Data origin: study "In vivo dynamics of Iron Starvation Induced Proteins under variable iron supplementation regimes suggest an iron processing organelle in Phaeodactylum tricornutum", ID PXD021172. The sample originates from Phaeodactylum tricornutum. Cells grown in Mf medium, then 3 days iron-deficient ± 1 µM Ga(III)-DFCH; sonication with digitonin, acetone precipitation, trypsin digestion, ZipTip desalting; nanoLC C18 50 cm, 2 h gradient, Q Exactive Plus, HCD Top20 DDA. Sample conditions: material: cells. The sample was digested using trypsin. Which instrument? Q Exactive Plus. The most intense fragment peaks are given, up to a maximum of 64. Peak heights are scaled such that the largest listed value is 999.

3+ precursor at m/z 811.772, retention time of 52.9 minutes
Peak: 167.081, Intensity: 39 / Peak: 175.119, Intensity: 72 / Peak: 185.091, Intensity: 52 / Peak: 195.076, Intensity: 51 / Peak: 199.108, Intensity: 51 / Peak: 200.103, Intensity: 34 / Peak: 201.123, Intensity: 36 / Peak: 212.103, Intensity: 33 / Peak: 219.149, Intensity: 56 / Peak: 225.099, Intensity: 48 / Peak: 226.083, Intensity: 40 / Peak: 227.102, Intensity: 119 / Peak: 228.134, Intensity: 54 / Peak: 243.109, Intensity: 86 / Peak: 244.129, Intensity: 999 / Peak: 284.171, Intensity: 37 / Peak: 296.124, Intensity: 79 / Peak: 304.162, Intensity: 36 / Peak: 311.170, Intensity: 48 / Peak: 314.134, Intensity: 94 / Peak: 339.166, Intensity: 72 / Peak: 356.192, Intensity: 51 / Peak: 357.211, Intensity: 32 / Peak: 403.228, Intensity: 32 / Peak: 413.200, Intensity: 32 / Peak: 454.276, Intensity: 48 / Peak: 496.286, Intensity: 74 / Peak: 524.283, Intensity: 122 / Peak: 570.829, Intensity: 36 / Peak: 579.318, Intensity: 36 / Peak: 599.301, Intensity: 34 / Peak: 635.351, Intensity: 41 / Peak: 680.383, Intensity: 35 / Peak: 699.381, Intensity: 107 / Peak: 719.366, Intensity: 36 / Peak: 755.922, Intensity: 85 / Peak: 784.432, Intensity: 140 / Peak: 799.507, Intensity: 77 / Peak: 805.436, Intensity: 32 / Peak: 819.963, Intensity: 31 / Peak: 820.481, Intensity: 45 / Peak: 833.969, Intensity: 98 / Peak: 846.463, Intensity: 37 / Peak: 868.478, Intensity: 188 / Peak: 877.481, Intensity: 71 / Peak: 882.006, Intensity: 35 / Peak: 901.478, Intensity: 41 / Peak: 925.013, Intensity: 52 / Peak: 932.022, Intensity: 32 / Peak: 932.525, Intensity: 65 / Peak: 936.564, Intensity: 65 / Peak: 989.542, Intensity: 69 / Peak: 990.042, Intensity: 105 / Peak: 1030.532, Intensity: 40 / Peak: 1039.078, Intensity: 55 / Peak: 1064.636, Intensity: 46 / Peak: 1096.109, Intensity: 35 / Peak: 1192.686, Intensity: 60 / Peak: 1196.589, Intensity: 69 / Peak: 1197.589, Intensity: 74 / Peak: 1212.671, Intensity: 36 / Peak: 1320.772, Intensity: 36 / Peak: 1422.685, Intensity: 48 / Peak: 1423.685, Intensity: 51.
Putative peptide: QNLVDTAEQ[+0.9840]LKQQHGLLLVER
Match confidence: fairly confident, 85%
Other candidates: QNLVDTAEQLKQQHGLLLVER with an M+1 precursor (doubtful, 5%)
Modifications: deamidation on Q9; Formula: C105H177N31O35; Calculated mass: 2432.3023 Da; Intensity explained: 21%; Bonds covered: 14 of 20; Protein: Plastid lipid-associated protein/fibrillin conserved domain-containing protein (PTTT1_LOCUS54028, A0A8J9SJ76); Location: 56-76; Order not shown by the fragments: Q1-N2, E8-L10, G15-L18
Annotated peaks for the leading candidate:
Peak: 167.081, Intensity: 39 "none" / Peak: 175.119, Intensity: 72 "y1" / Peak: 185.091, Intensity: 52 "none" / Peak: 195.076, Intensity: 51 "none" / Peak: 199.108, Intensity: 51 "none" / Peak: 200.103, Intensity: 34 "none" / Peak: 201.123, Intensity: 36 "none" / Peak: 212.103, Intensity: 33 "none" / Peak: 219.149, Intensity: 56 "none" / Peak: 225.099, Intensity: 48 "b2-H2O" / Peak: 226.083, Intensity: 40 "b2-NH3" / Peak: 227.102, Intensity: 119 "none" / Peak: 228.134, Intensity: 54 "none" / Peak: 243.109, Intensity: 86 "b2" / Peak: 244.129, Intensity: 999 "none" / Peak: 284.171, Intensity: 37 "none" / Peak: 296.124, Intensity: 79 "none" / Peak: 304.162, Intensity: 36 "y2" / Peak: 311.170, Intensity: 48 "none" / Peak: 314.134, Intensity: 94 "none" / Peak: 339.166, Intensity: 72 "b3-NH3" / Peak: 356.192, Intensity: 51 "b3" / Peak: 357.211, Intensity: 32 "none" / Peak: 403.228, Intensity: 32 "y3" / Peak: 413.200, Intensity: 32 "none" / Peak: 454.276, Intensity: 48 "none" / Peak: 496.286, Intensity: 74 "none" / Peak: 524.283, Intensity: 122 "none" / Peak: 570.829, Intensity: 36 "none" / Peak: 579.318, Intensity: 36 "none" / Peak: 599.301, Intensity: 34 "none" / Peak: 635.351, Intensity: 41 "none" / Peak: 680.383, Intensity: 35 "none" / Peak: 699.381, Intensity: 107 "none" / Peak: 719.366, Intensity: 36 "none" / Peak: 755.922, Intensity: 85 "none" / Peak: 784.432, Intensity: 140 "none" / Peak: 799.507, Intensity: 77 "y7" / Peak: 805.436, Intensity: 32 "none" / Peak: 819.963, Intensity: 31 "none" / Peak: 820.481, Intensity: 45 "none" / Peak: 833.969, Intensity: 98 "none" / Peak: 846.463, Intensity: 37 "y14++" / Peak: 868.478, Intensity: 188 "none" / Peak: 877.481, Intensity: 71 "none" / Peak: 882.006, Intensity: 35 "y15++" / Peak: 901.478, Intensity: 41 "none" / Peak: 925.013, Intensity: 52 "none" / Peak: 932.022, Intensity: 32 "none" / Peak: 932.525, Intensity: 65 "y16++" / Peak: 936.564, Intensity: 65 "y8" / Peak: 989.542, Intensity: 69 "none" / Peak: 990.042, Intensity: 105 "y17++" / Peak: 1030.532, Intensity: 40 "none" / Peak: 1039.078, Intensity: 55 "none" / Peak: 1064.636, Intensity: 46 "y9" / Peak: 1096.109, Intensity: 35 "y19++" / Peak: 1192.686, Intensity: 60 "y10" / Peak: 1196.589, Intensity: 69 "none" / Peak: 1197.589, Intensity: 74 "none" / Peak: 1212.671, Intensity: 36 "none" / Peak: 1320.772, Intensity: 36 "y11" / Peak: 1422.685, Intensity: 48 "none" / Peak: 1423.685, Intensity: 51 "none".